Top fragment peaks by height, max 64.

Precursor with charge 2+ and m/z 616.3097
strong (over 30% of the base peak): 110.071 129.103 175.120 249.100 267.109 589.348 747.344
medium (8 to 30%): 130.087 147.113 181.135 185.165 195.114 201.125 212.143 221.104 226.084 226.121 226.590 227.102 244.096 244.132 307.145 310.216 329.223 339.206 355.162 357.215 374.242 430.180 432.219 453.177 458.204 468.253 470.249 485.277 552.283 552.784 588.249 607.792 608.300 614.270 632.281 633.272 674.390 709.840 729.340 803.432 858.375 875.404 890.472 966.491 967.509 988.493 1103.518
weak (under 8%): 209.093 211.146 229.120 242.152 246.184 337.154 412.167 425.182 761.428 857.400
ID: KDIQPW[+31.9898]QER 85%
Mods: dioxidation on W6 | Molecular formula: C53H82N16O18 | Calculated monoisotopic mass: 1230.5993 Da | Error: +4.5 ppm | Matched intensity: 38% | Cleavages seen: 6 of 8 | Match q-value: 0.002 | Protein match: Photosystem II CP43 reaction center protein (psbC, P56778) | Residues: 382-390 | Organism: Arabidopsis thaliana | Order taken from the database: P5-W6, Q7-E8
Peak identities: 175.120 = y1; 432.219 = y3; 747.344 = y5; 875.404 = y6; 988.493 = y7; 1103.518 = y8; 244.132 = b2; 357.215 = b3; 485.277 = b4; 632.281 = y4-H2O; 633.272 = y4-NH3; 729.340 = y5-H2O; 857.400 = y6-H2O; 858.375 = y6-NH3; 226.121 = b2-H2O; 227.102 = b2-NH3; 339.206 = b3-H2O; 468.253 = b4-NH3; 329.223 = a3; 607.792 = precursor-NH3²⁺

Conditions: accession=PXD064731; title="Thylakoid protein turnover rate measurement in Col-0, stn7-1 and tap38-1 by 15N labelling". Organism of origin: Arabidopsis thaliana. Sample details: strain: Col-0; genotype: wild type; treatment: 15N metabolic labelling. Protein cleavage by trypsin. Tandem mass spectra were obtained on Orbitrap Exploris 240 by means of HCD fragmentation.